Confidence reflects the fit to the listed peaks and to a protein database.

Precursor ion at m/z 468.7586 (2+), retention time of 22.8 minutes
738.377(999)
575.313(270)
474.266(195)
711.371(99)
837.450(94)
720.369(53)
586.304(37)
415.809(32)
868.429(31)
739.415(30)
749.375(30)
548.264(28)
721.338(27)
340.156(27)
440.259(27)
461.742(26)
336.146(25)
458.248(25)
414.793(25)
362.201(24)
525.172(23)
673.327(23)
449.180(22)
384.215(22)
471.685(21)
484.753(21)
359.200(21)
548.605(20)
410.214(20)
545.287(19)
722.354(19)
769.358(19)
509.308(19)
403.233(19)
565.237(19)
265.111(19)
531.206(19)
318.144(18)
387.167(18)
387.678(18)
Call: VVYTAIDR
Conf.: 0.99
PTMs: none
Chemical formula: C42H69N11O13
Mass error: -5.3 ppm
Explained intensity: 68%
Cleavages seen: 5 of 7
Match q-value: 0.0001
Species: Caulobacter vibrioides
Residues whose order the peaks leave open: I6-R8
Peak annotations: 362.201 is b3; 403.233 is y3; 410.214 is y7-H2O++; 474.266 is y4; 575.313 is y5; 720.369 is y6-H2O; 721.338 is y6-NH3; 738.377 is y6; 837.450 is y7

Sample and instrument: Organism(s): Caulobacter vibrioides NA1000. Experimental condition: strain: NA1000; medium: PYE. The digest was prepared with trypsin. Data acquired on timsTOF Pro.